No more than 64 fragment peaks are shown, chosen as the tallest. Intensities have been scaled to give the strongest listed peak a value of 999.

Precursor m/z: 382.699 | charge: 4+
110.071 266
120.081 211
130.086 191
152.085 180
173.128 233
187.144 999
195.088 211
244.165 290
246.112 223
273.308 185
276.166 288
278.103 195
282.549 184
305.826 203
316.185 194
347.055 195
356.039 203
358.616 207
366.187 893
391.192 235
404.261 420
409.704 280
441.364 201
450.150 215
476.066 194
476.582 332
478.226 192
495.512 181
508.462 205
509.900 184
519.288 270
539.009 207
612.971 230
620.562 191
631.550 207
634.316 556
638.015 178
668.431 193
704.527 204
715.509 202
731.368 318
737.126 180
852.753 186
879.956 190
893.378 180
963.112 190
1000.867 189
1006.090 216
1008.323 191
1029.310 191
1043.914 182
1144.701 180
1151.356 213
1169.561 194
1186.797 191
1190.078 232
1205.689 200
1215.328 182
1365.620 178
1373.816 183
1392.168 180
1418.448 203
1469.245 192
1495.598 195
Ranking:
#1 TLGHTVTSPDDTRK - 0.90
Chemical formula: C63H106N20O24 | Intensity explained: 29% | From protein: Phosphomannomutase (CHLRE_14g626900v5, A0A2K3CYC9) | Location: 223-236 | Precursor neutral mass: 1526.767 Da
Marked peaks:
404.261  y3
519.288  y4
634.316  y5
731.368  y6
366.187  y6^2
409.704  y7^2
130.086  y1-NH3
187.144  a2
244.165  a3
110.071  imm H

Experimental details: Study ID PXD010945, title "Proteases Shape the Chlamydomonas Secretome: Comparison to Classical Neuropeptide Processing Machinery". Sample organism: Chlamydomonas reinhardtii. Sample conditions: material: soluble secretome of mating gametes; extract: SDS-PAGE gel slice, tryptic digest. Proteolysis was carried out with trypsin. Tandem mass spectra were obtained on Orbitrap Fusion.